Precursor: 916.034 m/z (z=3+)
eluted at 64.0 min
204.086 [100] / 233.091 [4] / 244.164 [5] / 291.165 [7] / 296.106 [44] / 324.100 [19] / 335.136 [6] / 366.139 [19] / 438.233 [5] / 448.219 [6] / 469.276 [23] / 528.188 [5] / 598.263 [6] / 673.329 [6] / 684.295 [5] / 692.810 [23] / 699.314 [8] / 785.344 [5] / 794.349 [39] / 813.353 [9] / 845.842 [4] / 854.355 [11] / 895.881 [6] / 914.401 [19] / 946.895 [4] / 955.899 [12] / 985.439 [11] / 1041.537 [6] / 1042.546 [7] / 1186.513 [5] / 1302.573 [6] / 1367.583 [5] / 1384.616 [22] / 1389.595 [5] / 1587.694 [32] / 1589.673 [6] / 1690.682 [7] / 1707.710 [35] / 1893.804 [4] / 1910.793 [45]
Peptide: C(cam)YPTSNATNTC(cam)FGSK with an N-glycan of composition HexNAc2Hex3Fuc1 (+1038.375 Da); the site is not settled
Confidence: 90%
Matched peaks: y3 = 291.165 | y4 = 438.233 | y5 = 598.263 | y6 = 699.314 | y7 = 813.353 | y8 = 914.401 | y9 = 985.439 | y11 = 1186.513 | y13 = 1384.616 | y13²⁺ = 692.810 | b2 = 324.100 | y13-NH3 = 1367.583 | y13-NH3²⁺ = 684.295 | a2 = 296.106 | oxonium HexNAc = 204.086 | oxonium HexHexNAc = 366.139 | oxonium Hex2HexNAc = 528.188 | Y0²⁺ = 854.355 | Y1²⁺ = 955.899 | Y0 = 1707.710 | Y1 = 1910.793

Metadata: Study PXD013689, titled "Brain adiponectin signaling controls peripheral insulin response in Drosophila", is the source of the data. The sample under study is from Drosophila melanogaster. The sample: material: whole larvae lysate; extract: anti-Myc immunoprecipitation. The proteins were cleaved with trypsin. The measurements were made on Q Exactive.